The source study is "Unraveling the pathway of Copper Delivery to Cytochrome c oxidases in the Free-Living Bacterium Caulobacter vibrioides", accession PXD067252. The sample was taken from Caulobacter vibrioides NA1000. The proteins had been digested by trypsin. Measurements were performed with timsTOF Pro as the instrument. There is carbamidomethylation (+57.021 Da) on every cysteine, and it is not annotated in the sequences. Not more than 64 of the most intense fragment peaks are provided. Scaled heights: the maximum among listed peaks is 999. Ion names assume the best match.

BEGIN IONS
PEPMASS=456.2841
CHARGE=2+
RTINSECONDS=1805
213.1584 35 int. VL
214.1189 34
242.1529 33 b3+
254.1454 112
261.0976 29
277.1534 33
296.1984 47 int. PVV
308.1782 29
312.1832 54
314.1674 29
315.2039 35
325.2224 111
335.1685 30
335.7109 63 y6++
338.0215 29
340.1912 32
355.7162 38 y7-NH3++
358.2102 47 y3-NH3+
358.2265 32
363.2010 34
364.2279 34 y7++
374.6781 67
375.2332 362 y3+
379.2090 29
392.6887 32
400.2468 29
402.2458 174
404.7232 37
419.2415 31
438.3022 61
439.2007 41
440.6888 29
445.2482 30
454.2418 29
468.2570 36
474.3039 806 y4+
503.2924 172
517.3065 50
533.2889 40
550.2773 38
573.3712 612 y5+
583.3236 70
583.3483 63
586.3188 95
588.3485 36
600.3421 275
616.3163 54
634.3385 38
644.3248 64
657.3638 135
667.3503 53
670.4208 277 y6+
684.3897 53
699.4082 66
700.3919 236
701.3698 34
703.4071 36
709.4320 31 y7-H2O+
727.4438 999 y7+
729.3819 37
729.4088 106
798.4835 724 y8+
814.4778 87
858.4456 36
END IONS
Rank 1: LAGPVVLSR
Estimated confidence: 90%
Molecular formula: C41H74N12O11 | Intensity explained: 57% | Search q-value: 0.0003 | Protein's organism: Caulobacter vibrioides